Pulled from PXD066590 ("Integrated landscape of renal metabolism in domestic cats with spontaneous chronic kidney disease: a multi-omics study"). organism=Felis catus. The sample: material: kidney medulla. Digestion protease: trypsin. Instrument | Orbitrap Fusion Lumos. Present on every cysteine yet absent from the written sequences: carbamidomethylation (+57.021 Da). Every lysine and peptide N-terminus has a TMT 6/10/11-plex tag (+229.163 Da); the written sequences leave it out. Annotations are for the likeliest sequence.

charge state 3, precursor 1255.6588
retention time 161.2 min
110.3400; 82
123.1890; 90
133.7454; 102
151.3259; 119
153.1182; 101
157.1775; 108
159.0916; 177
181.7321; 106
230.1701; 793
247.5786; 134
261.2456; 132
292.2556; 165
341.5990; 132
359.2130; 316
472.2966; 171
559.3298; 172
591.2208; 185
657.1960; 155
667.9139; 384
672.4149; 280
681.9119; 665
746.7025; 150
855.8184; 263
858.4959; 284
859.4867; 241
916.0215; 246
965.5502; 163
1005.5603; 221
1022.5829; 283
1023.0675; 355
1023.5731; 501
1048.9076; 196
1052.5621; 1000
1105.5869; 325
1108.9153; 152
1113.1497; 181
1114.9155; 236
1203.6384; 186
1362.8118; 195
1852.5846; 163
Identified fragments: b1 = 359.2130 | b2 = 472.2966 | b3 = 559.3298 | b4 = 672.4149 | b5 = 858.4959 | b6 = 1005.5603 | b7 = 1362.8118 | b7++ = 681.9119 | b10++ = 859.4867 | b11++ = 916.0215 | b12++ = 965.5502 | b13++ = 1023.0675 | internal-PCAFD = 591.2208 | imm(W) = 159.0916 | tag ion = 230.1701 | b13++ iso1 = 1023.5731
Possible sequences:
1. EISLWFKPEELVDYKPCAFDWIYE - 0.90
Mods: only the fixed ones
Mass error: +2.4 ppm
Bonds covered: 11 of 23
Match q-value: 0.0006
Source protein: Nucleoside diphosphate kinase (NME2, A0ABI7Y4P9)
Position in protein: 129-152
Neutral mass: 3763.955 Da
Order not fixed by the main ion series: P8-E10, Y14-E24